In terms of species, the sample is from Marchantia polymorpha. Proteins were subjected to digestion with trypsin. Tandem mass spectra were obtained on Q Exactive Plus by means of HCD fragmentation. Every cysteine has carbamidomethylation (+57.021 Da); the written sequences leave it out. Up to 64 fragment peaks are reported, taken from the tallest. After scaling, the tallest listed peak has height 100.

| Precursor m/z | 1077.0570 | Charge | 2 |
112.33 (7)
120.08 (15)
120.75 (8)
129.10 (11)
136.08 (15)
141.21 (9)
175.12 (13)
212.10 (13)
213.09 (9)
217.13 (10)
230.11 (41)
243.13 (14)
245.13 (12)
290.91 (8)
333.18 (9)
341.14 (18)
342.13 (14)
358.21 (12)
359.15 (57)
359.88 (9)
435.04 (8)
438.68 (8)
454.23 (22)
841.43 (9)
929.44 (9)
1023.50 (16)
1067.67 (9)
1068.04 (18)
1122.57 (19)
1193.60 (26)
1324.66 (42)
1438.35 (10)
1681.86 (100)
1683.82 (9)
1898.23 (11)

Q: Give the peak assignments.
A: 175.12: y1+, 333.18: y3+, 1023.50: y9+, 1122.57: y10+, 1193.60: y11+, 1324.66: y12+, 1681.86: y15+, 841.43: y15++, 230.11: b2+, 359.15: b3+, 212.10: b2-H2O+, 213.09: b2-NH3+, 341.14: b3-H2O+, 342.13: b3-NH3+, 454.23: b4-H2O+, 1068.04: precursor-H2O++, 217.13: int PF-CO, 243.13: int EL, 245.13: int PF, 358.21: int LPF, 120.08: imm(F)

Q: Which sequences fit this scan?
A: QTELPFLMAVEDVFSITGR (0.90)

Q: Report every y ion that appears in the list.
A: y1, y3, y9, y10, y11, y12 and y15.